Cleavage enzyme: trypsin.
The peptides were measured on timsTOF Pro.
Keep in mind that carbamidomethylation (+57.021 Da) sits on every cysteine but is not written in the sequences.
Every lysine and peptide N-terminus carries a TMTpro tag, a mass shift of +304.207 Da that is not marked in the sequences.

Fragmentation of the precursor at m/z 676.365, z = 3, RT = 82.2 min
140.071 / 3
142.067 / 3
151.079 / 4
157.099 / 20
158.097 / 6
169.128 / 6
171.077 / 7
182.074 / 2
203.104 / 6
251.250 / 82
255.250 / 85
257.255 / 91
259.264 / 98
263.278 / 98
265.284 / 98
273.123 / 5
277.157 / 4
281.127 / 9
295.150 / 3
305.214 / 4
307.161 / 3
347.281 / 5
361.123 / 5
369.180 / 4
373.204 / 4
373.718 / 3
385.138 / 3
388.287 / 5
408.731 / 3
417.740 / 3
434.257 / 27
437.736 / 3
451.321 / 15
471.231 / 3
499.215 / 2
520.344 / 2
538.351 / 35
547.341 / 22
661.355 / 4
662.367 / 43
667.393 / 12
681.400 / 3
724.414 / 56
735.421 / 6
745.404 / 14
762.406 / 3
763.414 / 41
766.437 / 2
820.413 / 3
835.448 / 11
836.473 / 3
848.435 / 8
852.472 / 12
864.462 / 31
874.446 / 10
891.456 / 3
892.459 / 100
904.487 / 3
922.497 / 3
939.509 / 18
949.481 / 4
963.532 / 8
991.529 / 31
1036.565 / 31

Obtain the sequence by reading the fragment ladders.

The precursor sits at m/z 676.365 with charge 3+, so the neutral mass is 2026.073 Da.

y series | from C-terminus | start H2O + H+ (19.018):
y1 451.321: +432.303 = K(+304.21)
y2 538.351: +87.030 = S
y3 667.393: +129.042 = E
y4 724.414: +57.021 = G
y5 852.472: +128.058 = Q
y6 939.509: +87.037 = S
y7 1036.565: +97.056 = P
What remains between the final y ion and the whole peptide (MH+)? 990.52 = residues left unassigned

The b series goes from the N-terminus, and its starting value is a proton (1.007):
b1 434.257: +433.250 = E with the terminal +304.21
b2 547.341: +113.084 = L/I
b3 662.367: +115.026 = D
b4 763.414: +101.047 = T
b5 892.459: +129.045 = E
b6 991.529: +99.070 = V

Record: peptide EIDTEVPSQGESK, matched; mass 2026.072 Da, calculated. Telling L from I takes more than these masses.

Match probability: 0.99
Fragment annotation:
tag ion 305.214
y5-H2O++ 417.740
b1 434.257
y1 451.321
int PSQGE 499.215
y2-H2O 520.344
y2 538.351
b2 547.341
b3 662.367
y3 667.393
y4 724.414
a4 735.421
b4-H2O 745.404
b4 763.414
y5-NH3 835.448
y5 852.472
a5 864.462
b5-H2O 874.446
b5 892.459
y6 939.509
a6 963.532
b6 991.529
y7 1036.565